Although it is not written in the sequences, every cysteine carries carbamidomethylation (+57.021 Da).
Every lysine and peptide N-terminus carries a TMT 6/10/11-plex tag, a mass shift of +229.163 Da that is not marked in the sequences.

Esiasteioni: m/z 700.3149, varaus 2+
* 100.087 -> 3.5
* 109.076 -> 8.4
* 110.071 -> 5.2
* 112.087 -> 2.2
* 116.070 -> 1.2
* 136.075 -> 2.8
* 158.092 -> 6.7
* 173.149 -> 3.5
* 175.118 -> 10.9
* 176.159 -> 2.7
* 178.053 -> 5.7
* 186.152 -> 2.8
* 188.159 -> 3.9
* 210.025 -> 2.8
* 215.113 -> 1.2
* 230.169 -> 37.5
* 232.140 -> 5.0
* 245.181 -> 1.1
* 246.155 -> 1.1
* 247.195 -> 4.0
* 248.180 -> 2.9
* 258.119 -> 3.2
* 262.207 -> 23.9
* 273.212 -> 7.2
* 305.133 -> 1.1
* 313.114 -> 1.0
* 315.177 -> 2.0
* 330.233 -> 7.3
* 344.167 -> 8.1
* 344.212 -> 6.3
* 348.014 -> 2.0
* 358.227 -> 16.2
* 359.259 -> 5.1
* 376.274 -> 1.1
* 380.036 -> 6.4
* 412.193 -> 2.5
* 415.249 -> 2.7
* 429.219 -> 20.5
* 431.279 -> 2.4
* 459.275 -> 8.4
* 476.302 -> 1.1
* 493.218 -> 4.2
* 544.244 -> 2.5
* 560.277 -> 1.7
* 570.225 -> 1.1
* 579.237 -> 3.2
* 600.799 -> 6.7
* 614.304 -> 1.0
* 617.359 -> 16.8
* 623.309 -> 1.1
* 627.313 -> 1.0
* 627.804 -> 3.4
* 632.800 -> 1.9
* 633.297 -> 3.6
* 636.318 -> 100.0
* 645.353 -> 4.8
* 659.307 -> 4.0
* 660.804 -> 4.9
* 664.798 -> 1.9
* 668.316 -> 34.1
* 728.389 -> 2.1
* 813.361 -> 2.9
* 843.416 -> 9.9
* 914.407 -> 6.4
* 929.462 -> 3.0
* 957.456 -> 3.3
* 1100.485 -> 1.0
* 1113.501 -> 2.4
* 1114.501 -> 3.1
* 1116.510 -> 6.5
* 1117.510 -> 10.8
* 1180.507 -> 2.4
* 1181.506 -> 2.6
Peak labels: 175.118 [y1], 232.140 [y2], 493.218 [y4], 358.227 [b1], 459.275 [b2], 645.353 [b3], 158.092 [y1-17], 215.113 [y2-17], 315.177 [y3-64], 429.219 [y4-64], 544.244 [y5-64], 728.389 [b4-64], 843.416 [b5-64], 957.456 [b6-64], 330.233 [a1], 431.279 [a2], 617.359 [a3], 668.316 [parent-64^2], 112.087 [imm. R-17], 230.169 [whole tag]
Peptide call: QTWM[Oxidation]DNM[Oxidation]GR [99%]
Modified residues: oxidation on M4 and oxidation on M7; Elemental formula: C54[13C]4H91N16[15N]O19S2; Mass error: -5.0 ppm; Residues whose order the peaks leave open: M4-D5, N6-M7

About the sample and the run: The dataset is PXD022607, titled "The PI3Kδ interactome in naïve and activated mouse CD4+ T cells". This sample is of Mus musculus origin. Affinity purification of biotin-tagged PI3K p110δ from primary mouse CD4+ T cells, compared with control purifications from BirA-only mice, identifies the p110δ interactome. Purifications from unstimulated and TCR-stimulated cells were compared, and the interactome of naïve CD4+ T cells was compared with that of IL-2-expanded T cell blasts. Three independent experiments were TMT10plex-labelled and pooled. Sample conditions: material: CD4+ T cell blasts; extract: streptavidin affinity purification; mixed: p110δ-AviTag vs control pull-down, unstimulated vs TCR-stimulated. The protein sample was treated with trypsin for digestion. For these measurements the instrument was Q Exactive Plus and fragmentation was done by HCD.